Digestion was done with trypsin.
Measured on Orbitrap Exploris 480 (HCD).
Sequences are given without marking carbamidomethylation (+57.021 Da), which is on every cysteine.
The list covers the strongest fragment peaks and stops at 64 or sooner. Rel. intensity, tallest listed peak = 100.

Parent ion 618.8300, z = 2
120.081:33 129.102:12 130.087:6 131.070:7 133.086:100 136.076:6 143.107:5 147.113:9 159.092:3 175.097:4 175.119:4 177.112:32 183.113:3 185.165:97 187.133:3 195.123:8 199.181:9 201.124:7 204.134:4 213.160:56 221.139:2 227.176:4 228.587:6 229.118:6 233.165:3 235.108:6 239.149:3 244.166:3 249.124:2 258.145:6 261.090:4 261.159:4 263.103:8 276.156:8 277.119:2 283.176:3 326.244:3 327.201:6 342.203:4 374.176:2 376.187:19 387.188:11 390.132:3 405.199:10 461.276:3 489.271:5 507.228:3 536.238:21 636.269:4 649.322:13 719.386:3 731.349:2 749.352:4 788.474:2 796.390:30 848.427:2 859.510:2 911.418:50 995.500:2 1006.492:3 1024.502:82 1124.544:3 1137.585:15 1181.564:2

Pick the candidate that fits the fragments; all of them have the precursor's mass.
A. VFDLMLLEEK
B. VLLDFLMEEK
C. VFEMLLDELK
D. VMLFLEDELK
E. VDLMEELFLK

The answer is B, VLLDFLMEEK. Matched ions (b and y): 5 for A, 11 for B, 5 for C, 3 for D and 2 for E.

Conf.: near certain, 99%
Peak assignments: 185.165 [a2]; 1024.502 [y8]; 213.160 [b2]; 911.418 [y7]; 120.081 [immonium F]; 796.390 [y6]; 536.238 [y4]; 376.187 [internal LDF]; 1137.585 [y9]; 649.322 [y5]; 129.102 [y1-H2O]; 387.188 [y3-H2O]; 405.199 [y3]; 199.181 [internal LL-CO]; 147.113 [y1]; 263.103 [internal DF]; 276.156 [y2]; 201.124 [internal LD-CO]; 235.108 [internal DF-CO]; 229.118 [internal LD]; 258.145 [y2-H2O]; 130.087 [y1-NH3]; 489.271 [internal LLDF]; 342.203 [internal LLD]; 261.090 [internal ME]; 261.159 [internal FL]; 227.176 [internal LL]; 390.132 [internal MEE]; 233.165 [internal FL-CO]; 507.228 [internal DFLM]; 1006.492 [y8-H2O]; 326.244 [b3]; 374.176 [internal LME]